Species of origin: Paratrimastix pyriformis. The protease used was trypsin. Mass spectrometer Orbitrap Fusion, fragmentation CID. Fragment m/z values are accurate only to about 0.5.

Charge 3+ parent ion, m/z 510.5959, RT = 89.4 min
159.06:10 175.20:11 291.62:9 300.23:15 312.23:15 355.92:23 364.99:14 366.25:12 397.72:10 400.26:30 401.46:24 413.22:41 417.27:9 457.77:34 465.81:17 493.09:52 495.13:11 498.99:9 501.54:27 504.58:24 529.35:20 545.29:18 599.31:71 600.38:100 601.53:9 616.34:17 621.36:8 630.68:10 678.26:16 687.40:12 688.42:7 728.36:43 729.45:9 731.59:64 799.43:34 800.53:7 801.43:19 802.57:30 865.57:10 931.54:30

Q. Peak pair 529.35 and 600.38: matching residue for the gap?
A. The spacing of 71.03 matches alanine (A), whose residue mass is 71.04.

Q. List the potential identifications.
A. [+229.1629]-VAEAMAEWTHR - 0.99

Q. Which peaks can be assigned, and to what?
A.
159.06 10 immonium W
175.20 11 y1
291.62 9 none
300.23 15 y4^2
312.23 15 y2
355.92 23 y5-H2O^2
364.99 14 y5^2
366.25 12 b5^2
397.72 10 none
400.26 30 b2 or y6^2
401.46 24 none
413.22 41 y3
417.27 9 none
457.77 34 none
465.81 17 y7^2
493.09 52 none
495.13 11 none
498.99 9 none
501.54 27 y8^2
504.58 24 p-H2O^3
529.35 20 b3
545.29 18 none
599.31 71 y4
600.38 100 b4
601.53 9 none
616.34 17 none
621.36 8 none
630.68 10 none
678.26 16 b10^2
687.40 12 none
688.42 7 none
728.36 43 y5
729.45 9 y5 13C
731.59 64 none
799.43 34 y6
800.53 7 y6 13C
801.43 19 none
802.57 30 b6
865.57 10 none
931.54 30 b7